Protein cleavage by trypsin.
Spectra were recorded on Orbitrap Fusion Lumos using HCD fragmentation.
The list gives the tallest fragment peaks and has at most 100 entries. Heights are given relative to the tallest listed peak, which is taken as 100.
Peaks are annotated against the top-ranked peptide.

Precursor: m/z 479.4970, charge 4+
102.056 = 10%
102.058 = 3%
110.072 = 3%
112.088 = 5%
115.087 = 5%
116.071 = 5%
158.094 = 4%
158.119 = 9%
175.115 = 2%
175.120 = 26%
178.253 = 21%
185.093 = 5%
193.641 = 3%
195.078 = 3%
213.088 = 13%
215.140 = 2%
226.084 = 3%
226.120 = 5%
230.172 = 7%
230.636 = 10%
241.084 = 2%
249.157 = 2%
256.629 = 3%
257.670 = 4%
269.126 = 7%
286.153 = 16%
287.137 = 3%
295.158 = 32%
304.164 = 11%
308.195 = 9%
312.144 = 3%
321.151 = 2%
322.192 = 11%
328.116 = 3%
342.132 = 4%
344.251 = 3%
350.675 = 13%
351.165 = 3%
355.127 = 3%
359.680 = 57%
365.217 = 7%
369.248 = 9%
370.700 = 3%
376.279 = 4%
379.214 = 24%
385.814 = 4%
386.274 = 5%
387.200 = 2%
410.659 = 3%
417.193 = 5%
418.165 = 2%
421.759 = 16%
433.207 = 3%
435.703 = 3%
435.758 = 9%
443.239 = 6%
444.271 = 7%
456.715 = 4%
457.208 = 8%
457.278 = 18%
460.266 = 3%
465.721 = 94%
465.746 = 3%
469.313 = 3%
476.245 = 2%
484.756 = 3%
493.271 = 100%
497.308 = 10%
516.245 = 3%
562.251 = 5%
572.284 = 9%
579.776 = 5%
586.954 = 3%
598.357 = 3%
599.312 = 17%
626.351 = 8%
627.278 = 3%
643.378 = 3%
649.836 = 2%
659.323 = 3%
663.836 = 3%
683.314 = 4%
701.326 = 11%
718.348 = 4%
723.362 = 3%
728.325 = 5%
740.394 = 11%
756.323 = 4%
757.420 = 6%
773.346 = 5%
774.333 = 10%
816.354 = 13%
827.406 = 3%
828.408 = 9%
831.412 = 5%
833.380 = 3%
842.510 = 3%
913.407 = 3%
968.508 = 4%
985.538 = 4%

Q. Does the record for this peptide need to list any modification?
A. Yes. On the peptide: a TMT 6/10/11-plex tag on the N-terminus.

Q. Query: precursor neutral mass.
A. 1913.959 Da. Working: subtract the proton mass 1.00728 from the m/z, then multiply by 4.

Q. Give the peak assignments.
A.
102.056,E immonium
112.088,R-NH3 immonium
158.094,y_1-NH3
175.120,y_1
185.093,internal-DP-CO
193.641,b_1^2+
213.088,internal-DP
230.172,whole tag
230.636,y_3^2+
249.157,b_2-NH3^2+
257.670,b_2^2+
286.153,y_2-H2O
287.137,y_2-NH3
295.158,y_4^2+
304.164,y_2
322.192,b_3^2+
328.116,internal-DPD
342.132,internal-PDE
350.675,y_5-H2O^2+
351.165,y_5-NH3^2+
359.680,y_5^2+
370.700,b_4-NH3^2+
379.214,b_4^2+
386.274,b_1
417.193,y_6^2+
435.758,b_5^2+
443.239,y_3-NH3
456.715,y_7-H2O^2+
457.208,y_7-NH3^2+
460.266,y_3
465.721,y_7^2+
484.756,b_6-NH3^2+
493.271,b_6^2+
497.308,b_2-NH3
572.284,y_4-NH3
579.776,y_9^2+
599.312,b_8^2+
626.351,b_3-NH3
627.278,internal-PDEER
643.378,b_3
663.836,b_9^2+
701.326,y_11^2+
718.348,y_5
740.394,b_4-NH3
756.323,internal-PDEERE
757.420,b_4
816.354,y_6-NH3
833.380,y_6
913.407,y_7-NH3
968.508,b_6-NH3
985.538,b_6

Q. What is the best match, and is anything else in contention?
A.
1. [+229.1629]-RQENLDPDEERER - 99%